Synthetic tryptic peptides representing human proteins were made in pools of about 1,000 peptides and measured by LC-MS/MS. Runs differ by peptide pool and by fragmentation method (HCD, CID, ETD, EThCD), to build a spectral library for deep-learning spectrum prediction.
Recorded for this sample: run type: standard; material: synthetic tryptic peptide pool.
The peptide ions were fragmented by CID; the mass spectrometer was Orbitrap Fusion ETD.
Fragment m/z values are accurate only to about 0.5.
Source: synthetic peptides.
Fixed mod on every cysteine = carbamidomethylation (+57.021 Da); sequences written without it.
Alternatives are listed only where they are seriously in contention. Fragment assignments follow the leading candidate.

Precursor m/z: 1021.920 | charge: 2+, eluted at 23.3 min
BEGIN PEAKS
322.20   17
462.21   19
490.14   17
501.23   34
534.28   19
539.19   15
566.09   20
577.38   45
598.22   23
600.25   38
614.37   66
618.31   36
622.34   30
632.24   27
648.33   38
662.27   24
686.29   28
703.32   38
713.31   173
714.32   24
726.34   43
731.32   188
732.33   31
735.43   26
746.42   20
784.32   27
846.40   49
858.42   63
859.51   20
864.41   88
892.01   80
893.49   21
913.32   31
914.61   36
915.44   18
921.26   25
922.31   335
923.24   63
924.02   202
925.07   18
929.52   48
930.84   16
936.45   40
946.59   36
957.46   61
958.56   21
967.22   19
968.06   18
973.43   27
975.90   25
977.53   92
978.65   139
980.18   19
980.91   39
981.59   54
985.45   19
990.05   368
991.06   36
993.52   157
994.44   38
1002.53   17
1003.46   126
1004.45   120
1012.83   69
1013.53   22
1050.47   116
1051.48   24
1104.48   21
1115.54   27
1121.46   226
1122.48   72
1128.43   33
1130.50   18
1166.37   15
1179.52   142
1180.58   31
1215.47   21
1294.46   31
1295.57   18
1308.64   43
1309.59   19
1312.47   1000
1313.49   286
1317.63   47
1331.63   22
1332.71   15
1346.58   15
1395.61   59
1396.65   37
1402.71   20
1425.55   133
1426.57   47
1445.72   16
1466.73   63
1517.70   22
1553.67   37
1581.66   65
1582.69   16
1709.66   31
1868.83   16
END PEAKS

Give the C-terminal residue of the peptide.
It is lysine (K).

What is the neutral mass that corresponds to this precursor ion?
2041.825 Da, calculated as (m/z − 1.00728) × 2.

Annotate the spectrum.
y5 at 566.09, b6-H2O at 600.25, b6 at 618.31, a7 at 703.32, b7-H2O or y13++ at 713.31, b7 at 731.32, b7 M+1 at 732.33, y7 at 784.32, y8 at 913.32, y17++ at 922.31, y10 at 1128.43, b11 at 1130.50, y11 at 1215.47, y12-H2O at 1294.46, y12 at 1312.47, y12 M+1 at 1313.49, b13 at 1346.58, y13 at 1425.55, y13 M+1 at 1426.57, y15 at 1553.67

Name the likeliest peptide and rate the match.
VTCEGALPSSQESMCSGDK (0.90)

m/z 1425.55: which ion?
m/z 1425.55 is identified as y13, representing the last 13 residues (LPSSQESMCSGDK), charge 1+.

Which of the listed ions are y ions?
y5, y7, y8, y10, y11, y12, y13, y15 and y17.

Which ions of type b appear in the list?
b6, b7, b11 and b13.

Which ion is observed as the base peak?
Ion y12 is the peak at m/z 1312.47: the last 12 residues (PSSQESMCSGDK), charge 1+.